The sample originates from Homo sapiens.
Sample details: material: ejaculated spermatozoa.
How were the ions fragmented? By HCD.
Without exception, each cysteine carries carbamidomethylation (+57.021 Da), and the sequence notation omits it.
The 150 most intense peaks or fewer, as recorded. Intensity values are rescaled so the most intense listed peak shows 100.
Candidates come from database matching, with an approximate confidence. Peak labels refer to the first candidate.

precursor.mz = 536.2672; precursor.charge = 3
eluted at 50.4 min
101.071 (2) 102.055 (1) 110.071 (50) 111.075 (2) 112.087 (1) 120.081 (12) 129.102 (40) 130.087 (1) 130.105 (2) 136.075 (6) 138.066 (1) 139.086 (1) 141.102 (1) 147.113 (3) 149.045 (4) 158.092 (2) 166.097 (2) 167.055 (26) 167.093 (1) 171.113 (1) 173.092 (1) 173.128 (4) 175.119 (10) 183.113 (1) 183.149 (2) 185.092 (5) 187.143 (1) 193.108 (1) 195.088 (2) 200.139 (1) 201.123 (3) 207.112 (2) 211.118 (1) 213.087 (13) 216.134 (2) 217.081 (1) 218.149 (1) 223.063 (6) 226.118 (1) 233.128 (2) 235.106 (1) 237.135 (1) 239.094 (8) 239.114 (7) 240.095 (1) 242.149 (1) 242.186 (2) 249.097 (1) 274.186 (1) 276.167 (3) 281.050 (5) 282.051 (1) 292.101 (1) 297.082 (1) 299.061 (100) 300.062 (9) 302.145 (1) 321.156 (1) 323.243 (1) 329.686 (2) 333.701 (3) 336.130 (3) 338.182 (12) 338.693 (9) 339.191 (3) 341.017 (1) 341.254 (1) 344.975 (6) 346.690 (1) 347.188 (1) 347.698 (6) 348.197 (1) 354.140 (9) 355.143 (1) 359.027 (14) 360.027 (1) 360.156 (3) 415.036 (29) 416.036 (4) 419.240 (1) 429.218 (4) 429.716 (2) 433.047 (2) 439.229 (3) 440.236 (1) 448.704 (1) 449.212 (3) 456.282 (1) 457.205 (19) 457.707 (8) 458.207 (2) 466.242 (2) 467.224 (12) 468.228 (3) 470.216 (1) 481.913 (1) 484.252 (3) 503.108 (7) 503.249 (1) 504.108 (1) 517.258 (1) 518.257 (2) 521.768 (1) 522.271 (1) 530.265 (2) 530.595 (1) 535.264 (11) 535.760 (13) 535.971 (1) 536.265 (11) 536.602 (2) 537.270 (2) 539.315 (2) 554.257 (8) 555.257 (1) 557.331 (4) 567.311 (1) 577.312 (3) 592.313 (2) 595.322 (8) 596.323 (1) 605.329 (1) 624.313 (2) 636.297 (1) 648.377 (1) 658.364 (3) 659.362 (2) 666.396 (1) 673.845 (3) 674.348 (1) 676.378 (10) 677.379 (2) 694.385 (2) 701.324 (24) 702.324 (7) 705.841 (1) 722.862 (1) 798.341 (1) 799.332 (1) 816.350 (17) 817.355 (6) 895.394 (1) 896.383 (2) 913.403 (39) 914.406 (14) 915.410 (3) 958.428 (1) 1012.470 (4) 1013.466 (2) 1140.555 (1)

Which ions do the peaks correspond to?
175.12 -> y1, 338.18 -> y2, 554.26 -> y4, 701.32 -> y5, 816.35 -> y6, 913.40 -> y7, 457.21 -> y7^2+, 1012.47 -> y8, 239.11 -> b2, 354.14 -> b3, 467.22 -> b4, 595.32 -> b5, 694.39 -> b6, 347.70 -> b6^2+, 158.09 -> y1-17, 321.16 -> y2-17, 798.34 -> y6-18, 895.39 -> y7-18, 896.38 -> y7-17, 336.13 -> b3-18, 449.21 -> b4-18, 577.31 -> b5-18, 676.38 -> b6-18, 338.69 -> b6-18^2+, 211.12 -> a2, 439.23 -> a4, 666.40 -> a6, 530.27 -> precursor-18^3+, 536.27 -> precursor^3+, 185.09 -> int(PD-28), 207.11 -> int(FS-28), 213.09 -> int(PD), 217.08 -> int(TD), 235.11 -> int(FS), 242.19 -> int(IK), 341.25 -> int(IKV), 360.16 -> int(PDF), 456.28 -> int(DIKV), 102.06 -> immonium E, 110.07 -> immonium H, 112.09 -> immonium R-17, 120.08 -> immonium F, 136.08 -> immonium Y, 111.08 -> immonium H 13C, 348.20 -> b6^2+ 13C, 355.14 -> b3 13C, 440.24 -> a4 13C, 457.71 -> y7^2+ 13C, 458.21 -> y7^2+ 13C2, 468.23 -> b4 13C, 530.60 -> precursor-18^3+ 13C, 536.60 -> precursor^3+ 13C, 555.26 -> y4 13C, 596.32 -> b5 13C, 677.38 -> b6-18 13C, 702.32 -> y5 13C, 817.36 -> y6 13C, 914.41 -> y7 13C, 915.41 -> y7 13C2, 1013.47 -> y8 13C

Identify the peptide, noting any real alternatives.
HTDIKVPDFSEYR, firm

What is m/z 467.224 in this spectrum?
m/z 467.224 is due to b4, that is, the first 4 residues (HTDI), charge 1+.